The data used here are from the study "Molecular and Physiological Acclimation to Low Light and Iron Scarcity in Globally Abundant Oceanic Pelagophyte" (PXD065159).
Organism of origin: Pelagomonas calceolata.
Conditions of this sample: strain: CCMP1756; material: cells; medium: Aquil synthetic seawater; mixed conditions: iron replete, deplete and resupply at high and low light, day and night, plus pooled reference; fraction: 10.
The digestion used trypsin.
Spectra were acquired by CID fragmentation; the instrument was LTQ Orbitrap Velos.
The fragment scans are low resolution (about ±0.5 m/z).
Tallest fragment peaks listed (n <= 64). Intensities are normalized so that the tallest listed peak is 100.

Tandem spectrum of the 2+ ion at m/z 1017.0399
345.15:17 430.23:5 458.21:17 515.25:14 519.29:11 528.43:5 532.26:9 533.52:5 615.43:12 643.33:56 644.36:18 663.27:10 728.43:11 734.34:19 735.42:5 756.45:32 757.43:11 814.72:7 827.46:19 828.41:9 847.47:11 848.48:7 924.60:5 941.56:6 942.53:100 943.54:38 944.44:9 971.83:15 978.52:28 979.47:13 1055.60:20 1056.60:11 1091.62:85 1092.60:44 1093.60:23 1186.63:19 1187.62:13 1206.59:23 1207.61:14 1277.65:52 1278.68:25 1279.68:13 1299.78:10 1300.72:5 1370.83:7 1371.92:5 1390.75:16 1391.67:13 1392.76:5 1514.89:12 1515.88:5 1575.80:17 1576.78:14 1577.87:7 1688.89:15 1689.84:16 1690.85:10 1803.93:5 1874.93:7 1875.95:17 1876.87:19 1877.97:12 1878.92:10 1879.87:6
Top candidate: [TMT6plex]-DLGQIADIM[Oxidation]LAQLC[Carbamidomethyl]AR
Chance of being right: 99%
Formula: C83[13C]4H150N23[15N]O27S2
Backbone bonds with an ion: 9 of 15
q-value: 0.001
Protein: Clp R domain-containing protein (PCAL00307_LOCUS1198, A0A7S3ZK17)
Protein positions: 732-747
Neutral mass: 2032.065 Da
Residues whose order the peaks leave open: M9-Q12, L13-R16
Ions assigned: 345.15 b1+ | 430.23 a2+ | 458.21 b2+ | 515.25 b3+ | 519.29 y4+ | 615.43 a4+ | 643.33 b4+ | 644.36 b4+ M+1 | 728.43 a5+ | 756.45 b5+ | 757.43 b5+ M+1 | 827.46 b6+ | 828.41 b6+ M+1 | 924.60 b7-H2O+ | 942.53 b7+ | 943.54 b7+ M+1 | 978.52 y8+ | 979.47 y8+ M+1 | 1055.60 b8+ | 1056.60 b8+ M+1 | 1091.62 y9+ | 1092.60 y9+ M+1 | 1206.59 y10+ | 1207.61 y10+ M+1 | 1277.65 y11+ | 1278.68 y11+ M+1 | 1390.75 y12+ | 1391.67 y12+ M+1 | 1514.89 b12+ | 1515.88 b12+ M+1 | 1575.80 y14+ | 1576.78 y14+ M+1 | 1688.89 y15+ | 1689.84 y15+ M+1